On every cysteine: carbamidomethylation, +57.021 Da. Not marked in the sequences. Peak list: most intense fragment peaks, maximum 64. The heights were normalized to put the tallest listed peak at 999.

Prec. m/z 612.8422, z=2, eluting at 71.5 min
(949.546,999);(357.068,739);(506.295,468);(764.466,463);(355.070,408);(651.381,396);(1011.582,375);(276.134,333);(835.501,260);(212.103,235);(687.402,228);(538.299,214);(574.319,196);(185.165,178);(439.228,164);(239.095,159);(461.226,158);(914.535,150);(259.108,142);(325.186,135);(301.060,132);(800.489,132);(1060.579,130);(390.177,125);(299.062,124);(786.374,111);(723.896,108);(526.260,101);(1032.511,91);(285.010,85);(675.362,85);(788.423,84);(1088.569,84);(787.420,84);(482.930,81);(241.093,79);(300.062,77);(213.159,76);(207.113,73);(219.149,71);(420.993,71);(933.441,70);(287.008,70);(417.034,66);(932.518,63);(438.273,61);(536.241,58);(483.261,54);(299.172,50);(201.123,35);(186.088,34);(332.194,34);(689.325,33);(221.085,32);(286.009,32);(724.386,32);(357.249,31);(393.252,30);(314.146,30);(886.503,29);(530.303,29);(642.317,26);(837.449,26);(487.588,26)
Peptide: FQNALLVRYT (confidence 99%)
Modifications: none
Chemical formula: C57H89N15O15
Explained intensity: 36%
Protein: Albumin (ALB, P02768)
Position in protein: 427-436
Neutral mass: 1223.670 Da
Assigned peaks:
439.228 → y3 +RYT
538.299 → y4 +V
651.381 → y5 +L
764.466 → y6 +L
835.501 → y7 +A
949.546 → y8 +N
276.134 → b2 +FQ
390.177 → b3 +N
932.518 → y8-17
1060.579 → y9-17
530.303 → y9-18^2
259.108 → b2-17
299.172 → NAL internal
314.146 → QNA internal
Another precursor seems to contribute: AYISMHSYSQHIVFPYSYTR, 4+, precursor 613.30. Ions: y4 526.260, y5 689.325, y6 786.374, y7 933.441, y8 1032.511

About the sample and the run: The sample was sourced from Homo sapiens. Sample conditions: material: cerebrospinal fluid microvesicles. How were the ions fragmented? By HCD.